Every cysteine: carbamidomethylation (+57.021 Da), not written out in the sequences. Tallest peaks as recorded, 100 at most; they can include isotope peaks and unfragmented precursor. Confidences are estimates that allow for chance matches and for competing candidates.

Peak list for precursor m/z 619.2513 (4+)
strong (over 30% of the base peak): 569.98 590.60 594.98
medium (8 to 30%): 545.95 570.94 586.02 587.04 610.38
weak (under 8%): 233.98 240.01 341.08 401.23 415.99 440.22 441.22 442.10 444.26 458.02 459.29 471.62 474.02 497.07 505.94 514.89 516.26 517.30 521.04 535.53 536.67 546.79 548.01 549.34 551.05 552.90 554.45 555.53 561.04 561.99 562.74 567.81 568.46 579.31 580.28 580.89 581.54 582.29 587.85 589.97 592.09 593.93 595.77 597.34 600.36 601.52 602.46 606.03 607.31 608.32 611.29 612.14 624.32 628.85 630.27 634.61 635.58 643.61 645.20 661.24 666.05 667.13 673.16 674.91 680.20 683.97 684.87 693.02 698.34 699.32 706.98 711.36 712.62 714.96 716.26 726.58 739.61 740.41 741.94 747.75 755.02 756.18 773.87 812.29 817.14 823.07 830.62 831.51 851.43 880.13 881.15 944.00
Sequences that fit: {"EKAEEEGGS(ph)EEEGSDRSPQESK": 0.90}
Modified residues: phosphorylation on S9; Formula: C93H149N28O49P; Calculated monoisotopic mass: 2472.9766 Da; Explained intensity: 27%; Cleavages seen: 2 of 21; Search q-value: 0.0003; Source protein: Neurofilament medium polypeptide (Nefm, P08553); Measured neutral mass: 2472.976 Da; Order taken from the database: E1-E11, G13-K22
Annotated peaks:
545.95: y10 2+
610.38: y11 2+
569.98: b5-NH3 or y5-H2O
594.98: precursor-H3PO4 4+

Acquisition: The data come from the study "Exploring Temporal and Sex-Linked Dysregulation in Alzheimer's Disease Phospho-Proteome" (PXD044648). The sample was sourced from Mus musculus. The sample: material: hippocampus; time: 9 months of age; extract: TiO2-enriched phosphopeptides. The digest was prepared with trypsin. Recorded with CID fragmentation (instrument: LTQ Orbitrap Elite). Fragment masses are of low resolution, good to about 0.5 m/z.